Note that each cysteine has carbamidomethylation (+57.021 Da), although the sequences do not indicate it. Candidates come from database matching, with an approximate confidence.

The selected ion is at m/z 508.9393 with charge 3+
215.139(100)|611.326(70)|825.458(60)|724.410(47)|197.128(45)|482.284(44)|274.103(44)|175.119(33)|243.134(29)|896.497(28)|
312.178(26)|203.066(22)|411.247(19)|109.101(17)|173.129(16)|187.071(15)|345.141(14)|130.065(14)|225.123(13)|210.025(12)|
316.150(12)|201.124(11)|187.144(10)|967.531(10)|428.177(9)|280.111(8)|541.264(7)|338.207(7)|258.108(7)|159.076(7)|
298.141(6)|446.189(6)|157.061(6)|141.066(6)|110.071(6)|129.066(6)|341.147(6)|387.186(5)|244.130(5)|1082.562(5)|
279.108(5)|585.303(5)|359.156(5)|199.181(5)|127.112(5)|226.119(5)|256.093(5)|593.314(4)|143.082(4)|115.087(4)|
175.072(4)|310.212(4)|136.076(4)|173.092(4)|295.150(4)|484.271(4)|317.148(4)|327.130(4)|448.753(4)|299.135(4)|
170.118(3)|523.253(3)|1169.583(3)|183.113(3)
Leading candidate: ELLSDAATLEAVHR (prob. 99%)
Mods: none | Elemental formula: C65H109N19O23 | Calculated monoisotopic mass: 1523.7944 Da | Precursor error: +1.1 ppm | Backbone bonds with an ion: 12 of 13 | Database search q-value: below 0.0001
What each peak is: y1 175.119 | y2 312.178 | y3 411.247 | y4 482.284 | y5 611.326 | y6 724.410 | y7 825.458 | y8 896.497 | y8 2+ 448.753 | y9 967.531 | y9 2+ 484.271 | y10 1082.562 | y11 1169.583 | y11 2+ 585.303 | b2 243.134 | y2-NH3 295.150 | y5-H2O 593.314 | b2-H2O 225.123 | b3-H2O 338.207 | a2 215.139 | AA-CO internal 115.087 | AA internal 143.082 | DA-CO internal 159.076 | AT internal 173.092 | LS-CO internal 173.129 | SD-CO internal 175.072 | LS-H2O internal 183.113 | DA internal 187.071 | LS internal 201.124 | SD internal 203.066 | AAT-H2O internal 226.119 | AAT internal 244.130 | SDA-H2O internal 256.093 | DAA internal 258.108 | SDA internal 274.103 | LSD-H2O internal 298.141 | LSD internal 316.150 | SDAA internal 345.141 | DAAT internal 359.156 | LSDA internal 387.186 | imm H 110.071

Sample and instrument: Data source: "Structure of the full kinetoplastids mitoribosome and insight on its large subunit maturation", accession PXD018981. Species in the dataset: Leishmania tarentolae and Trypanosoma cruzi cruzi. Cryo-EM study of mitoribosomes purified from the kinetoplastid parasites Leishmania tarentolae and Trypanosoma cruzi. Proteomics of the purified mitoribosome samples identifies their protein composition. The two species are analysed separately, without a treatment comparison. Cleaved with trypsin. Instrument: Q Exactive (fragmentation by HCD).